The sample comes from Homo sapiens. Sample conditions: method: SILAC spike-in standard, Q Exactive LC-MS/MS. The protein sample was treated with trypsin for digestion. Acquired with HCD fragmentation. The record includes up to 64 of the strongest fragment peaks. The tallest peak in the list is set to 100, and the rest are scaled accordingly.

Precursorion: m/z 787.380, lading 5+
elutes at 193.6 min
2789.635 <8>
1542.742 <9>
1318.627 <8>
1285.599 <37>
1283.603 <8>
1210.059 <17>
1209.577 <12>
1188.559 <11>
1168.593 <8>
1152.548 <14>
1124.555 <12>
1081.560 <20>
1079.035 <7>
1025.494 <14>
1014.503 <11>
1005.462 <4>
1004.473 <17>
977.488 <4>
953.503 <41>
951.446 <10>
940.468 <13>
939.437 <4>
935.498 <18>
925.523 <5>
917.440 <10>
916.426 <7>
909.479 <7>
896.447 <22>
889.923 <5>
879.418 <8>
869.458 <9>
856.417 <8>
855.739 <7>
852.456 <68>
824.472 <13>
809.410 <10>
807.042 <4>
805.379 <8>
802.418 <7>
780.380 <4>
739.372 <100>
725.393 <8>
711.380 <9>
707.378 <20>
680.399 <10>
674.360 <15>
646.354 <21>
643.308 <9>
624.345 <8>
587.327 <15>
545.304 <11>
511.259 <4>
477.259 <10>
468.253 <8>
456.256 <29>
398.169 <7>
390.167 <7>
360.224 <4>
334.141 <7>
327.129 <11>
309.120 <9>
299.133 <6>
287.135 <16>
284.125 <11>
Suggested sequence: DLARPGEITQSQAFDFEFTHVEKPYESYTGQNVK isolated at M+1 - fair, 80%; or DLARPGEITQSQ[+0.9840]AFDFEFTHVEKPYESYTGQNVK - speculative, 5%
A deamidated peptide is hard to tell from a heavier isotope of the unmodified one.
Observed mass: 3931.864 Da (M+1 peak)
Ions assigned for the first candidate: y3 360.224; y5 545.304; y6 646.354; y7 809.410; y8 896.447; y9 1025.494; y10 1188.559; y11 1285.599; y11++ 643.308; y13 1542.742; y15++ 889.923; y16++ 940.468; y20++ 1209.577; y21+++ 855.739; y22++ 1318.627; y22+++ 879.418; b4 456.256; b7 739.372; b8 852.456; b9 953.503; b9++ 477.259; b10 1081.560; b11 1168.593; b9-H2O 935.498; b9-H2O++ 468.253; a7 711.380; internal PGE 284.125; internal SQA 287.135; internal AFD 334.141; internal PYE 390.167